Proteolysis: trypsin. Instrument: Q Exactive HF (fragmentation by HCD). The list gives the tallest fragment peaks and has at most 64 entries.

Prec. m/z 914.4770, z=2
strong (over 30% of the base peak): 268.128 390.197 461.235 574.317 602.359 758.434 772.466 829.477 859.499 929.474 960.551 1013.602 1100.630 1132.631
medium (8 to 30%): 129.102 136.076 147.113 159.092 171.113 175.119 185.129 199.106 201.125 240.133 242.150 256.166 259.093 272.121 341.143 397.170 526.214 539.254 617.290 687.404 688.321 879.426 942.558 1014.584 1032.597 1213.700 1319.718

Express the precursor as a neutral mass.
The expression (m/z − 1.00728) × 2 evaluates to 1826.939 Da.

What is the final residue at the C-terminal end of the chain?
K, lysine.

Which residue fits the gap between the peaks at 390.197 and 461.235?
For a gap of 71.038, the match is alanine (A), with residue mass 71.037.

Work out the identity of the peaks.
y12 (1100.63), y11 (1013.60), y9 (829.48), y5 (461.24), y4 (390.20), y8 (758.43), y6 (574.32), y13 (1213.70), y1 (147.11), y7 (687.40), y10 (942.56), a2 (129.10), internal LAG (242.15), b3 (272.12), internal ALA (256.17), internal AL (185.13), internal LS (201.13)

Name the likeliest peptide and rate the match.
1) VGDNDNLSALAAILAGADK (prob. 0.99)

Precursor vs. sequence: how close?
Theory gives m/z 914.4760; the error is then +1.1 ppm.

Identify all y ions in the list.
y1, y4, y5, y6, y7, y8, y9, y10, y11, y12 and y13.

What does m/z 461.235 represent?
Peak at m/z 461.235, assigned y5: the last 5 residues (AGADK), charge 1+.

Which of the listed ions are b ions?
b3.